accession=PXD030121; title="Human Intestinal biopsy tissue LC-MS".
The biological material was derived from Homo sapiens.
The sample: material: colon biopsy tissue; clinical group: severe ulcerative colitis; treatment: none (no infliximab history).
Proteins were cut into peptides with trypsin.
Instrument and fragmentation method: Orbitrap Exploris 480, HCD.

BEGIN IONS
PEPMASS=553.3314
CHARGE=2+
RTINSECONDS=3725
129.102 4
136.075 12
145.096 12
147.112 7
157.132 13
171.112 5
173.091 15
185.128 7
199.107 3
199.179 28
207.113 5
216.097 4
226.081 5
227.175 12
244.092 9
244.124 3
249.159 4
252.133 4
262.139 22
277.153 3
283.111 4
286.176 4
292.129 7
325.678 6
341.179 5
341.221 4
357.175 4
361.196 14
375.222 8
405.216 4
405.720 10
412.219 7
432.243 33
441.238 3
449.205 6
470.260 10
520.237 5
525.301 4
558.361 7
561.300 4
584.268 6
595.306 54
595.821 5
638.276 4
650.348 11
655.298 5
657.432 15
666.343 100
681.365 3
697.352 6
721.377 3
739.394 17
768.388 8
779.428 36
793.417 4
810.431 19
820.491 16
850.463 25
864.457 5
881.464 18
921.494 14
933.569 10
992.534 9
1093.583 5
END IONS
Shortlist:
1. TALYVANLIK: likely, 80%
Measured neutral mass: 1104.648 Da
Ions assigned: 129.102 y1-H2O, 136.075 imm Y, 145.096 a2, 147.112 y1, 173.091 b2, 286.176 b3, 558.361 y5, 657.432 y6, 820.491 y7, 933.569 y8